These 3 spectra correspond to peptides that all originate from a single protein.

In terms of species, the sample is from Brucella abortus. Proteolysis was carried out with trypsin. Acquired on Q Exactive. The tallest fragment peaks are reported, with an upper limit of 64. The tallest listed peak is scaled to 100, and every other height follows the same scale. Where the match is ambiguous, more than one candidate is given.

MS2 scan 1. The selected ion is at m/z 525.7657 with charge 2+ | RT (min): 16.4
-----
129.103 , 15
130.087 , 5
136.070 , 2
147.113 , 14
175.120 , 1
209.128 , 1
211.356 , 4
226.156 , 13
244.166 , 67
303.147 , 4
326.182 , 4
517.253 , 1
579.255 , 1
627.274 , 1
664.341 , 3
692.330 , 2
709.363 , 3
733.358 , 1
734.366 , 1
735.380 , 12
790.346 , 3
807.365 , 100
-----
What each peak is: y1-H2O at 129.10, y1-NH3 at 130.09, y1 at 147.11, y2-H2O at 226.16, y2 at 244.17, b2-NH3 at 303.15, prec-NH3++ at 517.25, b5 at 579.26, b7-NH3 at 790.35, b7 at 807.37
Leading candidate: YRDGSLDPK - near certain

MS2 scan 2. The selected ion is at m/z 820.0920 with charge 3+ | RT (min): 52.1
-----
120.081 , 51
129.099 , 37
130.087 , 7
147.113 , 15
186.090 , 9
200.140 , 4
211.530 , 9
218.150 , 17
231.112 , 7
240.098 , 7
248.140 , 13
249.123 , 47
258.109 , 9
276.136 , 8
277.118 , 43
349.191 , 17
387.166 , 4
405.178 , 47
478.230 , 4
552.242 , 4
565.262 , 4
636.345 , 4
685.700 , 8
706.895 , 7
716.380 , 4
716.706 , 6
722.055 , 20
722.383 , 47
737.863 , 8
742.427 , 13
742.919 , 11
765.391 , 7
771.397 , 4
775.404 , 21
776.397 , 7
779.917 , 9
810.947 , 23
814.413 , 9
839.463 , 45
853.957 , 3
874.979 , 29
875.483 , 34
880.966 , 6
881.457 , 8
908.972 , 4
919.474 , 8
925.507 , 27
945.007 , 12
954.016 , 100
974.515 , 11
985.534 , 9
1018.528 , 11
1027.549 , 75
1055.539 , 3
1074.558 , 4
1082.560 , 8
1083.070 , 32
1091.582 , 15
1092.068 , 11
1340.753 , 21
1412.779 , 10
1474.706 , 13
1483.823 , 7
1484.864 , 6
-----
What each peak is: immonium F at 120.08, y1-NH3 at 130.09, y1 at 147.11, y2-H2O at 200.14, y2 at 218.15, internal EQ-H2O at 240.10, internal QF-CO at 248.14, a2 at 249.12, internal EQ at 258.11, internal QF at 276.14, b2 at 277.12, y3 at 349.19, b3-H2O at 387.17, b3 at 405.18, y4 at 478.23, b4 at 552.24, y5 at 565.26, y13++ at 706.90, y14++ at 742.43, y7 at 775.40, y15++ at 810.95, prec-NH3+++ at 814.41, y16++ at 839.46, y17++ at 874.98, y17++ 13C at 875.48, y18++ at 925.51, y19-H2O++ at 945.01, y19++ at 954.02, y9 at 985.53, y20-H2O++ at 1018.53, y20++ at 1027.55, b20++ at 1055.54, y21-H2O++ at 1082.56, y21-NH3++ at 1083.07, y21++ at 1091.58, y13 at 1412.78, y14 at 1483.82
Leading candidate: FEQFGTAGHAASIRPIPLSEMAK - near certain

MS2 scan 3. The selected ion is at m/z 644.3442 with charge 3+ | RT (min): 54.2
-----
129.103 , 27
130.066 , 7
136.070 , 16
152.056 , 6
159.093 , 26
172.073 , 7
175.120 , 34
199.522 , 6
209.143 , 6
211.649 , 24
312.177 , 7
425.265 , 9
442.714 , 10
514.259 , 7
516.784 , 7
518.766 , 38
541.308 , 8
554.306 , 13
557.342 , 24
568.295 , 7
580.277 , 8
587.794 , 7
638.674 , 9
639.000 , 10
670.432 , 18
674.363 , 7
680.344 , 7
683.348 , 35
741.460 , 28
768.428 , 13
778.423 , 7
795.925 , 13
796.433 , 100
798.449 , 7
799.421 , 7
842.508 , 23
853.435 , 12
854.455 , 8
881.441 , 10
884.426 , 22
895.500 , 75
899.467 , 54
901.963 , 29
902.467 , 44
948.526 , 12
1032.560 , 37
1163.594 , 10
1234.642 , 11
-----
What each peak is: y1 at 175.12, y2 at 312.18, y3 at 425.27, y8++ at 516.78, b10++ at 518.77, y4 at 554.31, b11++ at 568.30, prec-NH3+++ at 638.67, y11++ at 674.36, y5 at 683.35, b8 at 768.43, y6-H2O at 778.42, y14++ at 795.93, y6 at 796.43, y15++ at 853.44, y7 at 895.50, b9 at 899.47, y16++ at 901.96, y16++ 13C at 902.47, y8 at 1032.56, y9 at 1163.59, y10 at 1234.64
Leading candidate: KPDGSVLAMHVIEEIHR - near certain

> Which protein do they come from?
Fructose-1,6-bisphosphate aldolase (fbaA, Q578Z2).

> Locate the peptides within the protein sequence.
KPDGSVLAMHVIEEIHR (206-222), FEQFGTAGHAASIRPIPLSEMAK (320-342), YRDGSLDPK (344-352).

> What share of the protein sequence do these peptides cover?
That is 49 of 354 residues, so 14%.